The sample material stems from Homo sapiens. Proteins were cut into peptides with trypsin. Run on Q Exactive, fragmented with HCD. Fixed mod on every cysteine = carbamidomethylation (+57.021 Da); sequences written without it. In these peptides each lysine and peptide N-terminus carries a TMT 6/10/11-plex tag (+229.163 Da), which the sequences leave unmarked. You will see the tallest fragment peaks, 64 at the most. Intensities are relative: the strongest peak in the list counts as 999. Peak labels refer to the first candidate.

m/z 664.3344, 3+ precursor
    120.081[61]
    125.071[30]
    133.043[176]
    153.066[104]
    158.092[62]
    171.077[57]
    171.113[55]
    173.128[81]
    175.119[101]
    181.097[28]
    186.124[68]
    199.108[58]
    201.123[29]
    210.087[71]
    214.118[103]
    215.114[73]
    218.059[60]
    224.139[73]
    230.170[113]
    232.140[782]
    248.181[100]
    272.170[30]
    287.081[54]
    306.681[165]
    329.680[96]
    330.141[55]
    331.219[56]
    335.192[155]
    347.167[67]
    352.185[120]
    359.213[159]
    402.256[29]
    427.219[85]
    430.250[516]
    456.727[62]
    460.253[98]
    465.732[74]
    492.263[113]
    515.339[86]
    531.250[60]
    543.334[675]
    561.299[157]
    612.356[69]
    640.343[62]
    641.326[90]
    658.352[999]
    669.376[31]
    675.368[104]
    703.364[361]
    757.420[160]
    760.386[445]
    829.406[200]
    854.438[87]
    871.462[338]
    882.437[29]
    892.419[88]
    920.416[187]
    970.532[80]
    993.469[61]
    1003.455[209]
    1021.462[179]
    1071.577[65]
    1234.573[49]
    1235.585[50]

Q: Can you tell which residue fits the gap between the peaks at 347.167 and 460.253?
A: A difference of 113.086 is observed; it matches leucine or isoleucine (L/I), residue mass 113.084.

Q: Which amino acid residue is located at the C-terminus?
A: Arginine, R.

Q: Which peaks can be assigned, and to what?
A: 175.119 is y1+, 232.140 is y2+, 347.167 is y3+, 460.253 is y4+, 561.299 is y5+, 658.352 is y6+, 329.680 is y6++, 757.420 is y7+, 871.462 is y8+, 970.532 is y9+, 1071.577 is y10+, 359.213 is b1+, 430.250 is b2+, 543.334 is b3+, 703.364 is b4+, 760.386 is b5+, 920.416 is b6+, 1021.462 is b7+, 1234.573 is b9+, 158.092 is y1-NH3+, 215.114 is y2-NH3+, 330.141 is y3-NH3+, 640.343 is y6-H2O+, 641.326 is y6-NH3+, 854.438 is y8-NH3+, 1003.455 is b7-H2O+, 331.219 is a1+, 402.256 is a2+, 515.339 is a3+, 675.368 is a4+, 892.419 is a6+, 993.469 is a7+, 171.113 is int(PT-CO), 173.128 is int(TV-CO), 181.097 is int(PT-H2O), 186.124 is int(VN-CO), 199.108 is int(PT), 201.123 is int(TV), 214.118 is int(VN), 218.059 is int(CG), 427.219 is int(PTLD), 133.043 is imm(C(cam)), 230.170 is whole tag, 1235.585 is b9+ isotope

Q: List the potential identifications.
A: EALCGCTVNVPTLDGR
ID confidence: near certain, 99%

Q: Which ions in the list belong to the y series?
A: y1, y2, y3, y4, y5, y6, y7, y8, y9 and y10.